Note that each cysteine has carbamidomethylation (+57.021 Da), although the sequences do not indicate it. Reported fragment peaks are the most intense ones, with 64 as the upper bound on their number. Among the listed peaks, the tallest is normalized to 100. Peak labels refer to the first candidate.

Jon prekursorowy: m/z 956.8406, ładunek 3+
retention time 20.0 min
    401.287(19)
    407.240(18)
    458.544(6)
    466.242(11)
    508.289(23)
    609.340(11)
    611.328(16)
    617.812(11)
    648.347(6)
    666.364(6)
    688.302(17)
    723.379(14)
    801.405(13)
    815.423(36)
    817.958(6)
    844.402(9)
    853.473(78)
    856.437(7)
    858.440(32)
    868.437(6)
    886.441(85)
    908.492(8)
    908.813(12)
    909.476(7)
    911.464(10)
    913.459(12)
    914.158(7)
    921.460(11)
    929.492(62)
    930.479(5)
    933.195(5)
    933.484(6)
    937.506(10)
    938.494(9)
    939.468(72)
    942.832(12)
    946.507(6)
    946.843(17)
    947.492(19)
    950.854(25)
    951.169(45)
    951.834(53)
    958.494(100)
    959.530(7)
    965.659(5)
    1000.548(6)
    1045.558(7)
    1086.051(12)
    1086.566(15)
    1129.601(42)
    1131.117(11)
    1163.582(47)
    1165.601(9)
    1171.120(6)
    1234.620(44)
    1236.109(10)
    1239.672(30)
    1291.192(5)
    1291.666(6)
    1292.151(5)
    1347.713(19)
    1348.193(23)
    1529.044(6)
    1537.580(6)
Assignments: 401.29 y3, 611.33 b7, 617.81 b14^2, 815.42 b18^2, 817.96 y17^2, 853.47 y18^2, 909.48 y19-NH3^2, 914.16 y29^3, 929.49 y9, 930.48 b11-NH3, 947.49 b11, 950.85 precursor-H2O^3, 951.17 precursor-NH3^3, 1000.55 y10, 1045.56 y22^2, 1086.05 b25^2, 1129.60 y24^2, 1163.58 b13, 1234.62 b14, 1239.67 y13, 1347.71 b30^2
Best candidate: GAPASARPAPASEAPAARPAAASGSPAELLR - 90%
Modified residues: none; Molecular formula: C122H202N40O40; Calculated monoisotopic mass: 2867.5002 Da; Precursor mass error: -0.1 ppm; Backbone bonds with an ion: 12 of 30; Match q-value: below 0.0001; Protein's organism: Myxococcus xanthus

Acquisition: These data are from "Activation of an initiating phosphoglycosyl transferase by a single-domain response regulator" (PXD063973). Organism(s): Myxococcus xanthus DK 1622. Sample details: strain: DK1622 background; material: cells. Enzymatic digestion was performed using trypsin. For these measurements the instrument was Orbitrap Exploris 480 and fragmentation was done by HCD.